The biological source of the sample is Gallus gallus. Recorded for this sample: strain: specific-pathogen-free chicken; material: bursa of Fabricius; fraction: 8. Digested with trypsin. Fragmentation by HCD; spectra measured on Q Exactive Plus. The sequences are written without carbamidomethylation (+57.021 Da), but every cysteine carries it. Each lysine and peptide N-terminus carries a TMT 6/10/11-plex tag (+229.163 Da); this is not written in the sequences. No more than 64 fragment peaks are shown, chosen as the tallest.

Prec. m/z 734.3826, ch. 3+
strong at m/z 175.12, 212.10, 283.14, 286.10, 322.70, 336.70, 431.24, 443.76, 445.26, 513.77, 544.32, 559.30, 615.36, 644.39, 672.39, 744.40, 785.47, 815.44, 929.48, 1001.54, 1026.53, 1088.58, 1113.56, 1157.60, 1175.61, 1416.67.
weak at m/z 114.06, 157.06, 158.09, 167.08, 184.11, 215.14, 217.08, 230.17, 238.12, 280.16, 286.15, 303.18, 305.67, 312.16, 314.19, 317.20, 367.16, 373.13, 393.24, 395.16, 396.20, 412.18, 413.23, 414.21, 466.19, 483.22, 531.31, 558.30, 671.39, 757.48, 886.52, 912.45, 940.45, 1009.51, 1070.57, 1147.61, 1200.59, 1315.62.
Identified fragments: 175.12 (y1), 303.18 (y2), 431.24 (y3), 544.32 (y4), 615.36 (y5), 744.40 (y6), 815.44 (y7), 929.48 (y8), 1026.53 (y9), 513.77 (y9^2), 1113.56 (y10), 1200.59 (y11), 1315.62 (y12), 1416.67 (y13), 317.20 (b1), 445.26 (b2), 559.30 (b3), 672.39 (b4), 785.47 (b5), 886.52 (b6), 1001.54 (b7), 1088.58 (b8), 1175.61 (b9), 158.09 (y1-17), 286.15 (y2-17), 413.23 (y3-18), 414.21 (y3-17), 912.45 (y8-17), 1009.51 (y9-17), 1070.57 (b8-18), 1157.60 (b9-18), 531.31 (a3), 644.39 (a4), 757.48 (a5), 1147.61 (a9), 184.11 (int PN-28), 212.10 (int PN), 215.14 (int IT), 217.08 (int TD), 283.14 (int PNA), 412.18 (int PNAE), 483.22 (int PNAEA), 230.17 (intact tag)
Top hit: SQNIITDSSPNAEAIQQR, probability 0.99
Theoretical neutral mass: 2200.1287 Da | Error: -1.2 ppm | Bond coverage: 17 of 17 | Protein: Spectrin beta chain (SPTBN1, A0A1D5PJY1) | Residues: 1548-1565 | Taxon: Gallus gallus | Measured neutral mass: 2200.126 Da | Residues the ladder does not order: none